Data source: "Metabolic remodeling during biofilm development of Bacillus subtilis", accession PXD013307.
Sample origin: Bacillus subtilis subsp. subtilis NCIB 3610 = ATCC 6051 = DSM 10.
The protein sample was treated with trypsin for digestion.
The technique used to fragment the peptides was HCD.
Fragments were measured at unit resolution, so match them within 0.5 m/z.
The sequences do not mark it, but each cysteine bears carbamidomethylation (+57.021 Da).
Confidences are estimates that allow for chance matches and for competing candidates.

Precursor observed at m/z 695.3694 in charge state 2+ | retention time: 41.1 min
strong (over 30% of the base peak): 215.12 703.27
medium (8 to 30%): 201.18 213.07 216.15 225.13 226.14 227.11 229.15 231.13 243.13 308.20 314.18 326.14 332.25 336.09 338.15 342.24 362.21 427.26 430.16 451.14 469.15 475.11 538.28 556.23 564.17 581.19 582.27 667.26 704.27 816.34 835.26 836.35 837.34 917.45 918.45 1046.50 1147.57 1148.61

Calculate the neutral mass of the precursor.
1388.724 Da, from (m/z − 1.00728) × 2.

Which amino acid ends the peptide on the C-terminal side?
Lysine (K).

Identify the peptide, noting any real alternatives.
EITETIPMISQK
Confidence in the match: 0.99

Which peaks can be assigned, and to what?
215.12 a2
225.13 b2-H2O
243.13 b2
326.14 b3-H2O
362.21 y3
475.11 y4
556.23 b5-H2O
703.27 y6
704.27 y6 M+1
816.34 y7
917.45 y8
918.45 y8 M+1
1046.50 y9
1147.57 y10
1148.61 y10 M+1

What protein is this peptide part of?
HTH-type transcriptional regulator YodB (yodB, O34844), residues 37 to 48.

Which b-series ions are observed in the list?
b2.

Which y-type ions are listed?
y3, y4, y6, y7, y8, y9 and y10.

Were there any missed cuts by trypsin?
None present.